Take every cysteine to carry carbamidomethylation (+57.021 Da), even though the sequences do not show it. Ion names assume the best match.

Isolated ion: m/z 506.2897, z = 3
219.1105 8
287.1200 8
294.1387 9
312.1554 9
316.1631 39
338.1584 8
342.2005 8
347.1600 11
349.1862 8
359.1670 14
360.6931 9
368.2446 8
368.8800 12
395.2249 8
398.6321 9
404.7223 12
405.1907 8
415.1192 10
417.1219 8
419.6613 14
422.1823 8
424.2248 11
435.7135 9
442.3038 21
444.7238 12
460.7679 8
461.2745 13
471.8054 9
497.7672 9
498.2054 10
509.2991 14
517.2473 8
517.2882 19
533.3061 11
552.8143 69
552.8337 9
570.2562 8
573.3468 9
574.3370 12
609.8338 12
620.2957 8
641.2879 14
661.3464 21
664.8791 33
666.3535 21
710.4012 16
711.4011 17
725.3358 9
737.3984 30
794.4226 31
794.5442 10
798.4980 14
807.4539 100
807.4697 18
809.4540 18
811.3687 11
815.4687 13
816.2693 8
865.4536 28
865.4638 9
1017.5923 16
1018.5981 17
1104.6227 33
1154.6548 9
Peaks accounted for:
internal VQ[+0.9840]I	342.2005
b4-18	395.2249
y4	442.3038
y8^2	460.7679
y9^2	509.2991
y10^2	552.8143
y5	573.3468
internal PHMPVV	661.3464
y12-18^2	664.8791
b7	710.4012
b8	807.4539
y9	1017.5923
y9 M+1	1018.5981
y10	1104.6227
Sequences that fit:
1. AVQ[+0.9840]ISPLPHMPVVK (prob. 0.60)
2. AVQISPLPHMPVVK as its M+1 isotope (prob. 0.30)
Source protein: Succinate dehydrogenase iron-sulfur subunit (CCNA_03641, A0A0H3CC40) | Neutral mass: 1515.847 Da

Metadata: Sample from Caulobacter vibrioides NA1000. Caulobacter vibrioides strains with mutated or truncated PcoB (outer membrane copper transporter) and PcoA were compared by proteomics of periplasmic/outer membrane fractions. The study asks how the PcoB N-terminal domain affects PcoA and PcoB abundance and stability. Experimental condition: strain: NA1000; medium: PYE. Cleavage enzyme: trypsin. Mass spectrometer used: timsTOF Pro.